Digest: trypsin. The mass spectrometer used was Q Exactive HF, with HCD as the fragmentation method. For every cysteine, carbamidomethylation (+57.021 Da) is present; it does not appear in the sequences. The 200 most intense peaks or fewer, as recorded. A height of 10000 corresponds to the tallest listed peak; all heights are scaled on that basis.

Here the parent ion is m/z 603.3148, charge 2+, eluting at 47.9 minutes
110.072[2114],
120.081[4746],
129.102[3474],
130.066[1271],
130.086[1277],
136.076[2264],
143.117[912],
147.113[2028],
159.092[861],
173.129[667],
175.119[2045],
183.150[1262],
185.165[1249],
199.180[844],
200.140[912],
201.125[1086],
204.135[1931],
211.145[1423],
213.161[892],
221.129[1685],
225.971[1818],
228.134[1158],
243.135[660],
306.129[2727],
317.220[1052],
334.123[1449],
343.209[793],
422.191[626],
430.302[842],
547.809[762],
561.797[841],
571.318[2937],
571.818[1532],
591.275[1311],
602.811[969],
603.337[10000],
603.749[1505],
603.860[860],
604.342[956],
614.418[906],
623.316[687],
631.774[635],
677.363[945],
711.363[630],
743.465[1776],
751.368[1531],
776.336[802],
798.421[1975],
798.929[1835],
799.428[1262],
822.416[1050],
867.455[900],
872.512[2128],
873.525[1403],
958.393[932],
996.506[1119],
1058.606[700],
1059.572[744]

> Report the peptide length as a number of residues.
Number of residues: 10.

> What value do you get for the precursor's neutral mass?
Computed: 1204.615 Da. Method: (m/z − 1.00728) × 2.

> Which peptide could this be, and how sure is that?
M[Oxidation]WEEAIILGK (99%)

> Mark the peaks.
147.11 y1 | 204.14 y2 | 317.22 y3 | 430.30 y4 | 614.42 y6 | 743.47 y7 | 872.51 y8 | 1058.61 y9 | 334.12 b2 | 776.34 b6 | 129.10 y1-18 | 130.09 y1-17 | 306.13 a2 | 571.32 prec-64^2 | 159.09 imm. W | 571.82 prec-64^2 iso1

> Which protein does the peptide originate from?
Dedicator of cytokinesis 1 (DOCK1, A0A8D2ZPE5), residues 1324 to 1333; the same sequence is also encoded elsewhere (other genes: 2).

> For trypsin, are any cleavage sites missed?
No, none.

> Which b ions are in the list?
b2 and b6.

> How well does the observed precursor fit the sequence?
The error is -1.0 ppm relative to the theoretical m/z of 603.3154.